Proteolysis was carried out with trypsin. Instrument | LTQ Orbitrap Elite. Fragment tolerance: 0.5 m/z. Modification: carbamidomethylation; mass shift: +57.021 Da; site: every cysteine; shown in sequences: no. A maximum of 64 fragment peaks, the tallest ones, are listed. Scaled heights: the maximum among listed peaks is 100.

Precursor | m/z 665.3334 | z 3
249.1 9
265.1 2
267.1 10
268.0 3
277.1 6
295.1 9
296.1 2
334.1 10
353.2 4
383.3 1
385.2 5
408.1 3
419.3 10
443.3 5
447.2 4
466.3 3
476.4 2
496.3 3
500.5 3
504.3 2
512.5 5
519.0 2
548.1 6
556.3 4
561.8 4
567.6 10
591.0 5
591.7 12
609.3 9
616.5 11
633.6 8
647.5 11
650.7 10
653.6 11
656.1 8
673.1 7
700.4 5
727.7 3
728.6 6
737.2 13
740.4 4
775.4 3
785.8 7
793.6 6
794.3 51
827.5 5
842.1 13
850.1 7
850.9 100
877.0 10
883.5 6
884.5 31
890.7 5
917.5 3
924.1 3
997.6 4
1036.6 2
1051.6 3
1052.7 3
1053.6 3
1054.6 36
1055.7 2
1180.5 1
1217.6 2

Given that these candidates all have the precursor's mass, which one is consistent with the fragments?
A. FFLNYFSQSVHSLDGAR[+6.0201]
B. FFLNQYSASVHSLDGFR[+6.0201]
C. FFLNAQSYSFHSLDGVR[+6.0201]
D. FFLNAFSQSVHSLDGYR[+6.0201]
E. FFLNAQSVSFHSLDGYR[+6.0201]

The answer is B, FFLNQYSASVHSLDGFR[+6.0201].

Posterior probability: 0.99
Peak annotations:
  267.1 a2
  277.1 b2-H2O
  295.1 b2
  385.2 y3
  408.1 b3
  419.3 y7++
  500.5 y4
  512.5 y9++
  548.1 y10++
  567.6 y15+++
  591.7 y11++
  616.5 y16+++
  700.4 y6
  737.2 y13++
  794.3 y14++
  850.9 y15++
  883.5 b7-NH3
  924.1 y16++